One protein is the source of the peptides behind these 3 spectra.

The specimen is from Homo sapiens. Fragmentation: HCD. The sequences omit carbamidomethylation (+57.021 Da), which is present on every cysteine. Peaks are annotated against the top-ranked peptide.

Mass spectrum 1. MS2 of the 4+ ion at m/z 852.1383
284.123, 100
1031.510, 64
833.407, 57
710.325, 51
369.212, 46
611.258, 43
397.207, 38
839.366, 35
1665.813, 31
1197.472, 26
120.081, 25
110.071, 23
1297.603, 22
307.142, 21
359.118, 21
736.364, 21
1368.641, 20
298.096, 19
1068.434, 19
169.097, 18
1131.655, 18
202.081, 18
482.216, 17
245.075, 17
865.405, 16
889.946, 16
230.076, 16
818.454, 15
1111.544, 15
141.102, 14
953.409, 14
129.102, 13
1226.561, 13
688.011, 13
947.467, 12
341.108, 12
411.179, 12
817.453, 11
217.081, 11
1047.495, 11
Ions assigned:
y2+ +CK 307.14
y6+ 736.36
y7+ +E 865.41
y9+ +FV 1111.54
y10+ +D 1226.56
y11+ +A 1297.60
y12+ +A 1368.64
y15+ +PSL 1665.81
y15++ 833.41
y16++ +L 889.95
y17++ +D 947.47
y19++ +PA 1031.51
y19+++ 688.01
b2+ +HC 298.10
b3+ +I 411.18
b4+ +A 482.22
b5+ +E 611.26
b6+ +V 710.33
b7+ +E 839.37
b8+ +N 953.41
b9+ +D 1068.43
b10+ +E 1197.47
y1-H2O+ 129.10
internal-PA-CO 141.10
internal-PA 169.10
internal-ND-CO 202.08
internal-ES 217.08
internal-ND 230.08
internal-DE 245.08
internal-PAD 284.12
internal-END-H2O 341.11
internal-END 359.12
internal-PSLA 369.21
internal-PADL 397.21
immonium H 110.07
immonium F 120.08
Peptide: HCIAEVENDEM[Oxidation]PADLPSLAADFVESKDVCK, almost certain

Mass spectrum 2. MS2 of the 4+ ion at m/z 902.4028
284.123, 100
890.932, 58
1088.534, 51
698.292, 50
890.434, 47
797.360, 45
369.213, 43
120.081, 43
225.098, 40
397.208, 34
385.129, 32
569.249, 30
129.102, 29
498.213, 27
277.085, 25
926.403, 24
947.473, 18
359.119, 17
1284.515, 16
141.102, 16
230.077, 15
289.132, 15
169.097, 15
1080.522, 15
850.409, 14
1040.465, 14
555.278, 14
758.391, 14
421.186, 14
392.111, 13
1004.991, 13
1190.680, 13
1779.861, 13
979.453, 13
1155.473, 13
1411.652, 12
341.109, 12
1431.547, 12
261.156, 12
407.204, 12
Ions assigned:
y2+ +KN 261.16
y3+ +C 421.19
y7+ 850.41
y8+ +E 979.45
y12+ 1411.65
y16+ 1779.86
y16++ 890.43
y20++ 1088.53
b2+ +SH 225.10
b3+ +C 385.13
b4+ +I 498.21
b5+ +A 569.25
b6+ +E 698.29
b7+ +V 797.36
b8+ +E 926.40
b10+ +ND 1155.47
b11+ +E 1284.52
b12+ +M[Oxidation] 1431.55
internal-PA-CO 141.10
internal-PA 169.10
internal-ND 230.08
internal-EM[Oxidation] 277.09
internal-PAD 284.12
internal-CK 289.13
internal-END-H2O 341.11
internal-END 359.12
internal-PSLA 369.21
internal-DEM[Oxidation] 392.11
internal-PADL 397.21
internal-PSLAAD 555.28
immonium F 120.08
y16++ 13C 890.93
Peptide: SHCIAEVENDEM[Oxidation]PADLPSLAADFVESKDVCKN, almost certain

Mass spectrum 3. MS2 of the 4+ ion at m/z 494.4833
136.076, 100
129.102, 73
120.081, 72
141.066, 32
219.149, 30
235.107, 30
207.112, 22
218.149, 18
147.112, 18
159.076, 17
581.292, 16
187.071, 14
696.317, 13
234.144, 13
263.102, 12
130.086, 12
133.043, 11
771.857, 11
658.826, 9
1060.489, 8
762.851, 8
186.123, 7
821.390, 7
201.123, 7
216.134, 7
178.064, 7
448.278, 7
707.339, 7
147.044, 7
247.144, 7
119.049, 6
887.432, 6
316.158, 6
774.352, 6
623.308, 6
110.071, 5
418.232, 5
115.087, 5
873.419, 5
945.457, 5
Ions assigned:
y1+ +K 147.11
y2+ +A 218.15
y4+ +AE 418.23
y5+ +Y 581.29
y6+ +N[Deamidated] 696.32
y12++ 707.34
y13++ +E 771.86
y14++ +V 821.39
b2+ +AD 187.07
y1-H2O+ 129.10
y1-NH3+ 130.09
y2-NH3+ 201.12
y13-H2O++ 762.85
a2+ 159.08
internal-YA-CO 207.11
internal-SK 216.13
internal-FV-CO 219.15
internal-YA 235.11
internal-FV 247.14
internal-DF 263.10
immonium F 120.08
immonium C(cam) 133.04
immonium Y 136.08
Peptide: ADFVESKDVCKN[Deamidated]YAEAK, almost certain

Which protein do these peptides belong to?
Albumin (ALB, P02768).

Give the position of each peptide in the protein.
SHCIAEVENDEMPADLPSLAADFVESKDVCKN (311-342), HCIAEVENDEMPADLPSLAADFVESKDVCK (312-341), ADFVESKDVCKNYAEAK (331-347).

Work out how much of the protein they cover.
They account for 37 of the protein's 609 residues (6%).